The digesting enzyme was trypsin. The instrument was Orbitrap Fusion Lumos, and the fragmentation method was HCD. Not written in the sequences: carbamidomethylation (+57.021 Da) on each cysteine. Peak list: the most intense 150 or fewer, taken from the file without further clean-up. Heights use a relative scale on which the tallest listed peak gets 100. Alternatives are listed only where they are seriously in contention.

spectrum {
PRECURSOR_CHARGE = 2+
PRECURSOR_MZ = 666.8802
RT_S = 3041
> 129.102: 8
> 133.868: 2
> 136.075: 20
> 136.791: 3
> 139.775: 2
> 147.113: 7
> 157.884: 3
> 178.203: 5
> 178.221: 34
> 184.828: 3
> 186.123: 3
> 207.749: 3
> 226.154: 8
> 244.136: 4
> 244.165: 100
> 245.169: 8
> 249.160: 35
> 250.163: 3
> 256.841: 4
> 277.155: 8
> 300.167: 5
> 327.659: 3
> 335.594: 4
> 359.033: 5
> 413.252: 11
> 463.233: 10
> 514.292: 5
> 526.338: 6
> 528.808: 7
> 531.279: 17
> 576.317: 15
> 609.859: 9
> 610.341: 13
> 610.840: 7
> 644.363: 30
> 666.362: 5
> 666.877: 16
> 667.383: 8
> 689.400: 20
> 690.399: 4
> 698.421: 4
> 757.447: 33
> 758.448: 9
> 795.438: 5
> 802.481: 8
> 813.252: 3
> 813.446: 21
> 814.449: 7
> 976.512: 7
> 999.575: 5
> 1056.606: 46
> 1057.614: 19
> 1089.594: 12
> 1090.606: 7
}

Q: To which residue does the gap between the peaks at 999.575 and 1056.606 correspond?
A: The peaks are 57.031 apart, matching glycine (G) with residue mass 57.021.

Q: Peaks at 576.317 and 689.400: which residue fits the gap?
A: A gap of 113.083 fits leucine or isoleucine (L/I), residue mass 113.084.

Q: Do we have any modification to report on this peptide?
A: Yes - a diglycine remnant of ubiquitin on K4.

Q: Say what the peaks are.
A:
- 147.11: y1 +K
- 244.17: y2 +P
- 531.28: y5 +TAD
- 644.36: y6 +I
- 757.45: y7 +I
- 999.58: y8 +K[GG]
- 1056.61: y9 +G
- 528.81: y9++
- 610.34: y10++ +Y
- 277.16: b2 +LY
- 576.32: b4 +GK[GG]
- 689.40: b5 +I
- 802.48: b6 +I
- 1089.59: b9 +TAD
- 129.10: y1-H2O
- 226.15: y2-H2O
- 249.16: a2
- 666.88: precursor++
- 300.17: internal GK[GG]
- 413.25: internal GK[GG]I
- 463.23: internal YGK[GG]
- 526.34: internal GK[GG]II
- 136.08: immonium Y
- 245.17: y2 isotope
- 250.16: a2 isotope
- 610.84: y10++ isotope
- 667.38: precursor++ isotope
- 690.40: b5 isotope
- 758.45: y7 isotope
- 1057.61: y9 isotope
- 1090.61: b9 isotope

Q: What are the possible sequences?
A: {"LYGK[GG]IITADPK": "99%"}

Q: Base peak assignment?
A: Peak at m/z 244.165, assigned y2: the last 2 residues (PK), charge 1+.

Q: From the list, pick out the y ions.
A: y1, y2, y5, y6, y7, y8, y9 and y10.

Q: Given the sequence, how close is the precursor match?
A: We calculate m/z 666.8797, so the error is +0.7 ppm.

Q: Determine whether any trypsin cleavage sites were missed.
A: None were missed.